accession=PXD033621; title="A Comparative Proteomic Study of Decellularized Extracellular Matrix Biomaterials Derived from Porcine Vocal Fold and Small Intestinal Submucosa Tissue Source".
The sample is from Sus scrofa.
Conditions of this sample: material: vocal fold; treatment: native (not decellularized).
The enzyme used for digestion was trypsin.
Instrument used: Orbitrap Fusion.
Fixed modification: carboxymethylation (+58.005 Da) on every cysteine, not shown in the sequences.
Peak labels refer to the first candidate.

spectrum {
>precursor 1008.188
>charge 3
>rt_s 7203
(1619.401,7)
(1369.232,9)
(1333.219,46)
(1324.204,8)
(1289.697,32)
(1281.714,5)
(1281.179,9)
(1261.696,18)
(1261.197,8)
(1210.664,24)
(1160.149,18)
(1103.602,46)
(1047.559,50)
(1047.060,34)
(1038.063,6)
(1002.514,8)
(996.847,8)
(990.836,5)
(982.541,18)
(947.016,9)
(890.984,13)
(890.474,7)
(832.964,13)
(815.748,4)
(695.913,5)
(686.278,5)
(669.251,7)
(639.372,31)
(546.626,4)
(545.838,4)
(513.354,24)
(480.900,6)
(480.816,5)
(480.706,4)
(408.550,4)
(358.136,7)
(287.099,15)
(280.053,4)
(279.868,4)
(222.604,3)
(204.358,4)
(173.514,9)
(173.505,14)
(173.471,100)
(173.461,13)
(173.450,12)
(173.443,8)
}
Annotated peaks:
y4: 513.35
y11 2+: 639.37
y12 2+: 695.91
y14 2+: 832.96
y15 2+: 890.47
y16 2+: 947.02
y17 2+: 982.54
y18 2+: 1047.06
y19 2+: 1103.60
y20 2+: 1160.15
y21 2+: 1210.66
y22 2+: 1261.20
y23 2+: 1289.70
y24 2+: 1333.22
b3: 287.10
b4: 358.14
y18-H2O 2+: 1038.06
y23-NH3 2+: 1281.18
y24-H2O 2+: 1324.20
b8-H2O: 686.28
precursor-NH3 3+: 1002.51
y18 2+ iso1: 1047.56
y22 2+ iso1: 1261.70
Likeliest peptide: DGNASGTTLLEALDCILPPTRPTDKPLR
Reliability: 99%
Next best: none in contention
Matched intensity: 63%
Precursor neutral mass: 3021.542 Da
Residues whose order the peaks leave open: D1-N3, C15-I16, P18-D24, K25-R28